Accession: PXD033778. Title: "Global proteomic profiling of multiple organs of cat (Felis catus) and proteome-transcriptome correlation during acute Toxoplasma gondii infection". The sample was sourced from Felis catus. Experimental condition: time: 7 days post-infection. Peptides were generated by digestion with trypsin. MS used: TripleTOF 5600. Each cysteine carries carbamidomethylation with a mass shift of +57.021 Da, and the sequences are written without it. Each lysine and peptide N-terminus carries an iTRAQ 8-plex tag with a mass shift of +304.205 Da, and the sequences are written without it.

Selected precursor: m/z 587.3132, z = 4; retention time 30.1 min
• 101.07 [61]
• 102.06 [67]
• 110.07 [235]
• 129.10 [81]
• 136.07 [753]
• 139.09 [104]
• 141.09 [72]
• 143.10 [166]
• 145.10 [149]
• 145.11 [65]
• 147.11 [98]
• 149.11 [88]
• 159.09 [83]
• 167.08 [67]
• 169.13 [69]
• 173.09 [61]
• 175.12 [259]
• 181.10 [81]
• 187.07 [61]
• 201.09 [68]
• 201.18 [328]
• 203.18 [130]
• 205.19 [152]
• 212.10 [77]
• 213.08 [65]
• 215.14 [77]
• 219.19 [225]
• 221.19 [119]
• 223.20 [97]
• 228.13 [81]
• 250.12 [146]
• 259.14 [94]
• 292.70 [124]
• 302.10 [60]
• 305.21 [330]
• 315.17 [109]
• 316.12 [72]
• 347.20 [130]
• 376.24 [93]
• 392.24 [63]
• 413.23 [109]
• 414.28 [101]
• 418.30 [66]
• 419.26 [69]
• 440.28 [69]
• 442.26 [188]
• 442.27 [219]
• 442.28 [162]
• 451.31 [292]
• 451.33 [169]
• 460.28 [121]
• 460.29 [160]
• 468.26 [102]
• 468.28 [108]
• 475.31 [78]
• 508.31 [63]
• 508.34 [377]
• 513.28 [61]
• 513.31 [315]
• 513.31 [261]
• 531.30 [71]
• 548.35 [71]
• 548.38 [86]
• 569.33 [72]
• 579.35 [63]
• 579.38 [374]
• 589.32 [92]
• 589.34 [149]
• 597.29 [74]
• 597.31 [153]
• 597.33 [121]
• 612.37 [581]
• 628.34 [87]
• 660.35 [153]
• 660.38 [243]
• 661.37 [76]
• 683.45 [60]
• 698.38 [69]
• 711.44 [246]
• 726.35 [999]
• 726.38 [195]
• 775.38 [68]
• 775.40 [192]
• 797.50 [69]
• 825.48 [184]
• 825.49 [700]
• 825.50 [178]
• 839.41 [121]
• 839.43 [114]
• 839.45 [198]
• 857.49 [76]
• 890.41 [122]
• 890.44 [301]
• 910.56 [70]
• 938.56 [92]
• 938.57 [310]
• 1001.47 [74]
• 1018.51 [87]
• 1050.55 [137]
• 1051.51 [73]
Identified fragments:
y1 +R: 175.12
y3 +AT: 347.20
y4 +L: 460.29
y5 +E: 589.34
y6 +A: 660.38
y7 +D: 775.40
y8 +D: 890.41
b1 +H: 442.27
b2 +A: 513.31
b3 +V: 612.37
b4 +V: 711.44
b5 +N: 825.49
b6 +L: 938.57
y2-NH3: 259.14
y4-H2O: 442.28
y9-NH3: 1001.47
a1: 414.28
a4: 683.45
internal DDA: 302.10
internal DAE: 316.12
internal VNLI: 440.28
immonium Q: 101.07
immonium E: 102.06
immonium H: 110.07
immonium Y: 136.07
Best hit: HAVVNLINYQDDAELATR
Confidence: 99%
Mods: only the fixed ones; Formula: C95[13C]7H164N29[15N]O33; Precursor error: -1.9 ppm; Bond coverage: 13 of 17; Protein: Catenin beta 1 (CTNNB1, A0ABI7WMP4); Residues: 136-153; Observed mass: 2345.224 Da; Residues the ladder does not order: I7-Q10, A16-T17